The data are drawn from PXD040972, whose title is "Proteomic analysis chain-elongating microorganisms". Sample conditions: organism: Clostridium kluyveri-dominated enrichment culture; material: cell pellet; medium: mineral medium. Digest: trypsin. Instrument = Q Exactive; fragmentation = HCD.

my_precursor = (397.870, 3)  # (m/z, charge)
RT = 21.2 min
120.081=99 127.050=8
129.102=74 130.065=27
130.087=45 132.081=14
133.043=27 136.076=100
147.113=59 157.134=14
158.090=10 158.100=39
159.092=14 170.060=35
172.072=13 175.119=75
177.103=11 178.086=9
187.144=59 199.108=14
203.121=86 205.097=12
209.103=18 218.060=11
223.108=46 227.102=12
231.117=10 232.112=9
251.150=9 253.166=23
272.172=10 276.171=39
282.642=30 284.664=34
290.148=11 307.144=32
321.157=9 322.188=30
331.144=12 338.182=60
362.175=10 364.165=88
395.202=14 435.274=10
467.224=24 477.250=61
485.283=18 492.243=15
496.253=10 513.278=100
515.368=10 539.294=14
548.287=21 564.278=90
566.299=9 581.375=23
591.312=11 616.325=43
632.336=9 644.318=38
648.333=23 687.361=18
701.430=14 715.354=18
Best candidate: LRENMAIGC(+57.02)K (secure, 99%)
Modifications: carbamidomethylation on C9
Molecular formula: C48H86N16O15S2
Calculated monoisotopic mass: 1190.5900 Da
Intensity explained: 35%
Cleavages seen: 6 of 9
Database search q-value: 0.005
Marked peaks:
  147.11 y1
  307.14 y2
  364.17 y3
  477.25 y4
  548.29 y5
  513.28 b4
  644.32 b5
  715.35 b6
  129.10 y1-H2O
  130.09 y1-NH3
  253.17 b2-NH3
  496.25 b4-NH3
  485.28 a4
  616.33 a5
  687.36 a6
  331.14 internal IGC(+57.02)
  133.04 imm(C(cam))